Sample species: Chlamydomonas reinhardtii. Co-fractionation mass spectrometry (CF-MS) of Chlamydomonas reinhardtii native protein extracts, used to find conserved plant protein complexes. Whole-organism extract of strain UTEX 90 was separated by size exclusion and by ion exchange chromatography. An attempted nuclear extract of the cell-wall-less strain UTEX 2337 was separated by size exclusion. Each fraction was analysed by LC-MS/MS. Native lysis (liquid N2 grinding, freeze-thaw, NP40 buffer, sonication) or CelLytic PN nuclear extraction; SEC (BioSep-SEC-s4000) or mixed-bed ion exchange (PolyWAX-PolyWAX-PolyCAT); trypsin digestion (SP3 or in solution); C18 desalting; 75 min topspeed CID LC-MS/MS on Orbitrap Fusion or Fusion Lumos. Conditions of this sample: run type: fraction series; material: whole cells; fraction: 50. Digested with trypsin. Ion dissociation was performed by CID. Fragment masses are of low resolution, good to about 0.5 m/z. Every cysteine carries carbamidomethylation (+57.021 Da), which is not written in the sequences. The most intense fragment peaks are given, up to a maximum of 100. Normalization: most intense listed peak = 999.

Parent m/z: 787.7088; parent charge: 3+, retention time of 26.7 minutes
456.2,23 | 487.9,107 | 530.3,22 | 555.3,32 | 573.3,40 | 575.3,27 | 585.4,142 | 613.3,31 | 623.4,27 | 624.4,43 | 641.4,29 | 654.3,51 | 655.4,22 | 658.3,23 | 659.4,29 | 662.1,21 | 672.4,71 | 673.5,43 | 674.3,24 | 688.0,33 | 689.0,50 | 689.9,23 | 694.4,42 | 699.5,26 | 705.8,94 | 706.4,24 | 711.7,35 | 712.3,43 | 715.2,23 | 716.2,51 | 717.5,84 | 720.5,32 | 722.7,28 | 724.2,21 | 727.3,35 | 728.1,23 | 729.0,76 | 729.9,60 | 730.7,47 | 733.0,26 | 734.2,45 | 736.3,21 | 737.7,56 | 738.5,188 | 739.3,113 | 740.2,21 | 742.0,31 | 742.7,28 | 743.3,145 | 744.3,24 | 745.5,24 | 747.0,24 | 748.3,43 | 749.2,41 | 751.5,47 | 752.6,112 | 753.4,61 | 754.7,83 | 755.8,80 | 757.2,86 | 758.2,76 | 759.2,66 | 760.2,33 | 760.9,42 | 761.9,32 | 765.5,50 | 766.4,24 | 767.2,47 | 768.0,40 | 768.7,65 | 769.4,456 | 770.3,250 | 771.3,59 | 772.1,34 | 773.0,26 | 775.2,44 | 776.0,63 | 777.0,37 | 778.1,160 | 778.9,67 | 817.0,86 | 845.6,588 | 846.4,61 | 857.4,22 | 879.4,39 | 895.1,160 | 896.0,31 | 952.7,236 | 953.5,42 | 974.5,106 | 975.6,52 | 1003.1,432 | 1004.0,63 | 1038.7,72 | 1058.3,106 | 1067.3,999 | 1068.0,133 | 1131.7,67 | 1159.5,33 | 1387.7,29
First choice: VEGATDVGGAAGEASDPSVETTGRK (0.99)
Mods: none
Chemical formula: C95H157N29O41
Theoretical neutral mass: 2360.1092 Da
Mass error: -1.9 ppm
Explained intensity: 41%
Backbone bonds with an ion: 11 of 24
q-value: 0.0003
Protein match: Uncharacterized protein (CHLRE_16g670617v5, A8JBE3)
Residues: 27-51
Species: Chlamydomonas reinhardtii
Neutral mass: 2360.105 Da
Assigned peaks:
mz,ion
974.5,y9+
487.9,y9++
717.5,y14++
817.0,y17++
845.6,y18++
895.1,y19++
952.7,y20++
1003.1,y21++
1067.3,y23++
754.7,y24+++
573.3,b6+
672.4,b7+
857.4,b10+
1387.7,b16+
743.3,b17++
975.6,y9+ iso1